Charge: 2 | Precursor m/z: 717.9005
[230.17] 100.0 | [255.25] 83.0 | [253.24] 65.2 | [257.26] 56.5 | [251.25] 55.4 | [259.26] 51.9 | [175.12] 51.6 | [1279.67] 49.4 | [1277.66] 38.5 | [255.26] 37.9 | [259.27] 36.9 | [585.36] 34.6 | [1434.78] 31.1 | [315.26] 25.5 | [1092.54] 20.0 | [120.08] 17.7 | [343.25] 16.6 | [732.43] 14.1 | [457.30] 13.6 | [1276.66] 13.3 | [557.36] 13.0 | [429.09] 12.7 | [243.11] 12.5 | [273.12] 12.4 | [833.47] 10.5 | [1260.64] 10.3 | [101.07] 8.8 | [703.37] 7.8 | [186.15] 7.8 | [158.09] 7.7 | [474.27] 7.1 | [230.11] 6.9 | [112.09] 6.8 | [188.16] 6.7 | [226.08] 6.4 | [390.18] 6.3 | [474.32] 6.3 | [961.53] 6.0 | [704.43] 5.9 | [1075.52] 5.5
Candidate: [+229.1629]-INQFTQALDR
Certainty: 0.99
Monoisotopic mass: 1433.7830 Da
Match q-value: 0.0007
Protein: 60S ribosomal protein L7a (A0A3Q2E8Q3)
Location: 88-97
Protein's organism: Cyprinodon variegatus
What each peak is: 175.12 is y1, 474.27 is y4, 703.37 is y6, 1092.54 is y9, 343.25 is b1, 457.30 is b2, 585.36 is b3, 732.43 is b4, 833.47 is b5, 961.53 is b6, 158.09 is y1-NH3, 273.12 is y2-NH3, 1075.52 is y9-NH3, 315.26 is a1, 557.36 is a3, 704.43 is a4, 1434.78 is precursor, 390.18 is int. NQF, 101.07 is imm Q, 112.09 is imm R-NH3, 120.08 is imm F, 230.17 is cleaved tag

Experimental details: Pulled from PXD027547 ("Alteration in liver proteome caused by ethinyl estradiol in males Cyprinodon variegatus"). The specimen is from Cyprinodon variegatus. The sample: run type: fraction series; material: liver; sex: male; TMT mix: 5 ethinyl estradiol 100 ng/L pools and 5 solvent control (DMSO) pools; time: 7 days exposure. Proteolysis: trypsin. The instrument used was LTQ Orbitrap Elite.